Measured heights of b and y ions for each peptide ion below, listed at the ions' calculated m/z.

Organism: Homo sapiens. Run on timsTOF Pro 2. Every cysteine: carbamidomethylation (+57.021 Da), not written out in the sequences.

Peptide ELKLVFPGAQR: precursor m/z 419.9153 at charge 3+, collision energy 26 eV
371.229 56 b3
374.215 49 y3
431.236 100 y4
528.289 83 y5
583.381 39 b5
730.450 34 b6

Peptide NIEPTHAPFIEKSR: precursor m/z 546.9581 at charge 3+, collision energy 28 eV
262.151 55 y2
390.246 30 y3
438.751 29 y7++
454.230 10 b4
474.269 19 y8++
519.289 25 y4
542.799 59 y9++
593.322 100 y10++
632.373 40 y5
641.849 44 y11++
692.336 18 b6
706.370 23 y12++
779.441 24 y6
876.494 50 y7
947.531 19 y8
1084.590 9 y9

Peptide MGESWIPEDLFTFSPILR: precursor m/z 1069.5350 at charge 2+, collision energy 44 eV
318.112 31 b3
405.144 59 b4
498.340 72 y4
585.372 100 y5
591.223 72 b5
704.307 64 b6
833.488 31 y7
980.556 26 y8
1045.430 59 b9
1093.641 28 y9
1305.582 26 b11
1337.710 62 y11
1434.763 97 y12